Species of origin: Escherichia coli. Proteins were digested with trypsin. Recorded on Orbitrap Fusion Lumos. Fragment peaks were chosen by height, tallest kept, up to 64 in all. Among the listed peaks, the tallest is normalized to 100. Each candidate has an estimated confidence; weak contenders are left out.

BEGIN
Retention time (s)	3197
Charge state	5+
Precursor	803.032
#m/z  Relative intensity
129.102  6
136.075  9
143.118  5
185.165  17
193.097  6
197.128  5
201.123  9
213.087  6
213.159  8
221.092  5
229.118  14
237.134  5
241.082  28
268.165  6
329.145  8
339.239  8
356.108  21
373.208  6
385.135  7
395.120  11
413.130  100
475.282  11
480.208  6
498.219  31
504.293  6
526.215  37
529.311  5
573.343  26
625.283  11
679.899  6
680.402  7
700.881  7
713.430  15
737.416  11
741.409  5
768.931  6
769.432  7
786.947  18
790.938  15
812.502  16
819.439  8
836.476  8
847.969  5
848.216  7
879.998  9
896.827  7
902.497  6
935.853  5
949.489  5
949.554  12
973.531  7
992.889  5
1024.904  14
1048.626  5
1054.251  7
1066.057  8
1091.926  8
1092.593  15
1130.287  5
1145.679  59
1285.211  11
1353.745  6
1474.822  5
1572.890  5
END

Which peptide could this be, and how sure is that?
(pyro)-QEDGLVLDSPGLVHPLKVDADASVVDNVPVHVALRPEK
Chance of being right: 0.99
Competing matches: n/a

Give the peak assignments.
{"y3": 373.21, "y4": 529.31, "y6": 713.43, "y7": 812.50, "y8": 949.55, "y8++": 475.28, "y9": 1048.63, "y10": 1145.68, "y10++": 573.34, "y12++": 679.90, "y13++": 737.42, "y14": 1572.89, "y14++": 786.95, "y15++": 836.48, "y16++": 880.00, "y20++": 1066.06, "y25+++": 902.50, "y31+++": 1091.93, "b2": 241.08, "b3": 356.11, "b4": 413.13, "b5": 526.22, "b6": 625.28, "y1-H2O": 129.10, "b4-H2O": 395.12, "a2": 213.09, "a4": 385.14, "a5": 498.22, "internal LV-CO": 185.17, "internal VP": 197.13, "internal LD-CO": 201.12, "internal LV": 213.16, "internal LD": 229.12, "internal VH": 237.13, "internal PGL": 268.17, "internal VDN": 329.15, "internal PLK": 339.24, "internal PGLVH": 504.29, "y12++ iso1": 680.40}

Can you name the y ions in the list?
y3, y4, y6, y7, y8, y9, y10, y12, y13, y14, y15, y16, y20, y25 and y31.

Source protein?
Putrescine transport ATP-binding protein PotG (potG, P31134), residues 264 to 301.

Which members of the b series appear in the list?
b2, b3, b4, b5 and b6.